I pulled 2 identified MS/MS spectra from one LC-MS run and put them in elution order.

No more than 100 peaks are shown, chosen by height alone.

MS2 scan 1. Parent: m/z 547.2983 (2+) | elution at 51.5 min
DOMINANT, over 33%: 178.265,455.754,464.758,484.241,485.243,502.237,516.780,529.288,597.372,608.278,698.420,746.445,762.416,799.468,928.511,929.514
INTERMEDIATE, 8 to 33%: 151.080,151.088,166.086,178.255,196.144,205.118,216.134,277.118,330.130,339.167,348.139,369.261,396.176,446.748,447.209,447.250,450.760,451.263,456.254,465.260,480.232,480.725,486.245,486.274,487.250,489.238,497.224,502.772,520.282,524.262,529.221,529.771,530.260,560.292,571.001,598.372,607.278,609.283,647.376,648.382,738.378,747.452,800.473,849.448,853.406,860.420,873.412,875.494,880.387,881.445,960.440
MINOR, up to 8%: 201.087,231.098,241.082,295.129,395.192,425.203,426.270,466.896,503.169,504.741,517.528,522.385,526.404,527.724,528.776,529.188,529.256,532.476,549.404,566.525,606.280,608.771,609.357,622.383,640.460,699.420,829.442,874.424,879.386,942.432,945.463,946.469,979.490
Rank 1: VLREVTTEF
Chance of being right: 99%
Taxon: Homo sapiens
Assignments: 166.086 (y1); 277.118 (y2-H2O); 295.129 (y2); 369.261 (b3); 396.176 (y3); 455.754 (b8-H2O++); 456.254 (b8-H2O++ isotope); 464.758 (b8++); 465.260 (b8++ isotope); 497.224 (y4); 597.372 (b5); 598.372 (b5 isotope); 698.420 (b6); 699.420 (b6 isotope); 799.468 (b7); 800.473 (b7 isotope); 881.445 (y7); 928.511 (b8); 929.514 (b8 isotope)

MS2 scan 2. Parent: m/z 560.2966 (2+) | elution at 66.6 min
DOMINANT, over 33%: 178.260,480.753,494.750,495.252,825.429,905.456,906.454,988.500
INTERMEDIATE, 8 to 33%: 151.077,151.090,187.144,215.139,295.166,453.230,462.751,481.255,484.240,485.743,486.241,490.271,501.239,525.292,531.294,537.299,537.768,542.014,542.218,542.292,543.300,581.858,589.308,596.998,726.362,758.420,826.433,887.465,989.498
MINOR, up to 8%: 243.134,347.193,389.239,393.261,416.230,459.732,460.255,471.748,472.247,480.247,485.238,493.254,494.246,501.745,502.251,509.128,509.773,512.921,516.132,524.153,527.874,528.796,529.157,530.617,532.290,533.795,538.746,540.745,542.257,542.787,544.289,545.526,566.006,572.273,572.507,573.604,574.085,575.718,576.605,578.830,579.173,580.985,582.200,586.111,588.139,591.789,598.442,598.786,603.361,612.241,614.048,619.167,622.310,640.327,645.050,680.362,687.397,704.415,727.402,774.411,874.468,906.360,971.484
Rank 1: TLM(ox)NLHVYI
Chance of being right: 99%
Taxon: Homo sapiens
Assignments: 187.144 (a2); 215.139 (b2); 295.166 (y2); 453.230 (y7++); 485.743 (b8-H2O++); 486.241 (b8-H2O++ isotope); 494.750 (b8++); 495.252 (b8++ isotope); 509.773 (y8++); 531.294 (y4); 572.273 (b5-NH3); 726.362 (b6); 758.420 (y6); 825.429 (b7); 826.433 (b7 isotope); 905.456 (y7); 906.454 (y7 isotope); 988.500 (b8); 989.498 (b8 isotope)

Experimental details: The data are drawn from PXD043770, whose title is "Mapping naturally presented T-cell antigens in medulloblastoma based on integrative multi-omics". Sampled organism(s): Homo sapiens. Immunopeptidomics atlas of medulloblastoma: HLA class I and class II peptides were immunoprecipitated from tumors of patients and sequenced by LC-MS/MS to find tumor-associated antigens, compared against a benign immunopeptidome database and integrated with transcriptomic and epigenetic data. Each tumor gives HLA class I and, for some, class II eluates, often with repeated injections. The sample: material: brain tumor tissue; clinical group: medulloblastoma; extract: HLA class I immunoprecipitation (W6/32). No protease was added before measurement. Instrument used: Orbitrap Fusion Lumos. Fragmentation used: CID.